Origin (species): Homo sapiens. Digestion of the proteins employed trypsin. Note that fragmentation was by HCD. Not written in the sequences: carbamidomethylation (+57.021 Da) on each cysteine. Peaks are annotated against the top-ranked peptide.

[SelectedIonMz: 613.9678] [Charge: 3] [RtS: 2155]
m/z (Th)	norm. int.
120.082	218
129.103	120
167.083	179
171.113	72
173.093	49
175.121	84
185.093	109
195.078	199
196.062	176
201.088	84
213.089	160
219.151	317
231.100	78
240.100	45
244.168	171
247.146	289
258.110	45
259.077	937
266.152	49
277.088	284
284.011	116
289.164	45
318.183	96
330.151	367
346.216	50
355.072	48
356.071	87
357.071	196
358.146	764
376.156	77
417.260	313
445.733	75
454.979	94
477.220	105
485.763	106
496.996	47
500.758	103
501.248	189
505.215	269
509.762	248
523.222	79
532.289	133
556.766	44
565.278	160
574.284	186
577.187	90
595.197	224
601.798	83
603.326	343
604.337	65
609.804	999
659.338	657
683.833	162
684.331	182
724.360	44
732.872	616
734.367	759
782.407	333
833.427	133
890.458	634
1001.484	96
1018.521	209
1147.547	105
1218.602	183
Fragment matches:
  175.121 y1 +R
  289.164 y2 +N
  417.260 y3 +K
  532.289 y4 +D
  603.326 y5 +A
  734.367 y6 +M
  890.458 y8 +GV
  445.733 y8 2+
  1018.521 y9 +Q
  509.762 y9 2+
  574.284 y10 2+ +E
  1218.602 y11 +A
  609.804 y11 2+
  659.338 y12 2+ +V
  732.872 y13 2+ +F
  782.407 y14 2+ +V
  277.088 b2 +EM(+15.99)
  376.156 b3 +V
  523.222 b4 +F
  1001.484 y9-NH3
  500.758 y9-H2O 2+
  501.248 y9-NH3 2+
  565.278 y10-H2O 2+
  724.360 y13-NH3 2+
  213.089 b2-CH4SO
  259.077 b2-H2O
  358.146 b3-H2O
  505.215 b4-H2O
  171.113 internal VA
  173.093 internal AE-CO
  201.088 internal AE
  219.151 internal VF-CO
  240.100 internal EQ-H2O
  247.146 internal VF
  258.110 internal EQ
  318.183 internal FVA
  346.216 internal VFV
  120.082 Imm-F
Candidate sequences:
- EM(+15.99)VFVAEQGVMADKNR 0.99
Elemental formula: C77H126N22O26S2; Calculated mass: 1838.8655 Da; Explained intensity: 75%; Bond coverage: 13 of 15; Source protein: SH3 domain-binding protein 5-like (SH3BP5L, Q7L8J4); Species: Homo sapiens; Observed mass: 1838.882 Da